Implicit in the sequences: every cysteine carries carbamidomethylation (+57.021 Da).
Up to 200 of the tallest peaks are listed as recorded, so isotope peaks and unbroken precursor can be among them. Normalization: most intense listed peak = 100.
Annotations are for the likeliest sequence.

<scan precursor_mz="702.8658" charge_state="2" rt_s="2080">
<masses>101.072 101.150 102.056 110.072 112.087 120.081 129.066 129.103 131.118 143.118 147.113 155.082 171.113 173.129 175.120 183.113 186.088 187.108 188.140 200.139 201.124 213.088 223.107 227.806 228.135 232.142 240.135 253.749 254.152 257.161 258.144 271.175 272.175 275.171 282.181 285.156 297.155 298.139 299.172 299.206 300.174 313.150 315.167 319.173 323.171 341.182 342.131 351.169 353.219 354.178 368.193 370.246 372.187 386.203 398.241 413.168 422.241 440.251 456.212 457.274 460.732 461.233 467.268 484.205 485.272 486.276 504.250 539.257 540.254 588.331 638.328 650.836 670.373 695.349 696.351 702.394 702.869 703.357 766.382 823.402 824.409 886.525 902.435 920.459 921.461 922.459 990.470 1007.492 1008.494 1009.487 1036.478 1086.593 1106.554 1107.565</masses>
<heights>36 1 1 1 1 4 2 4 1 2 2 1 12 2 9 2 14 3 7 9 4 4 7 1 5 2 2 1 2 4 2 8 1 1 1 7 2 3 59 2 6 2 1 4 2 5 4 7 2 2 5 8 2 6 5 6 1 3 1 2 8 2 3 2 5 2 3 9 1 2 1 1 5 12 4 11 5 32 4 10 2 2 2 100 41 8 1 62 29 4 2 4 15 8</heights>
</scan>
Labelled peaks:
* 175.120 = y1 +R
* 232.142 = y2 +G
* 319.173 = y3 +S
* 539.257 = y5 +GY
* 638.328 = y6 +V
* 695.349 = y7 +G
* 766.382 = y8 +A
* 823.402 = y9 +G
* 920.459 = y10 +P
* 460.732 = y10++
* 1007.492 = y11 +S
* 504.250 = y11++
* 1106.554 = y12 +V
* 171.113 = b2 +LG
* 299.172 = b3 +Q
* 398.241 = b4 +V
* 485.272 = b5 +S
* 990.470 = y11-NH3
* 467.268 = b5-H2O
* 143.118 = a2
* 271.175 = a3
* 370.246 = a4
* 457.274 = a5
* 702.869 = precursor++
* 129.066 = int. GA
* 155.082 = int. PG
* 186.088 = int. GQ
* 187.108 = int. VS
* 200.139 = int. QV-CO
* 228.135 = int. QV
* 285.156 = int. GQV
* 297.155 = int. QVS-H2O
* 313.150 = int. SPGA
* 315.167 = int. QVS
* 341.182 = int. VSPG
* 372.187 = int. GQVS
* 101.072 = Q immonium
* 112.087 = R-NH3 immonium
* 300.174 = b3 isotope
* 461.233 = y10++ isotope
* 486.276 = b5 isotope
* 696.351 = y7 isotope
* 824.409 = y9 isotope
* 921.461 = y10 isotope
* 922.459 = y10 2nd isotope
* 1008.494 = y11 isotope
* 1107.565 = y12 isotope
Best candidate: LGQVSPGAGVGYSGR, confident
Modifications: none | Chemical formula: C60H97N19O20 | Intensity explained: 76% | Bonds covered: 12 of 14 | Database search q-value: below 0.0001 | Measured neutral mass: 1403.717 Da | Residues the ladder does not order: L1-G2, G11-Y12

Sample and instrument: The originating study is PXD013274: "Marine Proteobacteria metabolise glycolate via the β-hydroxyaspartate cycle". The sample material stems from Paracoccus denitrificans PD1222. The digesting enzyme was trypsin. Instrument for these spectra: Q Exactive.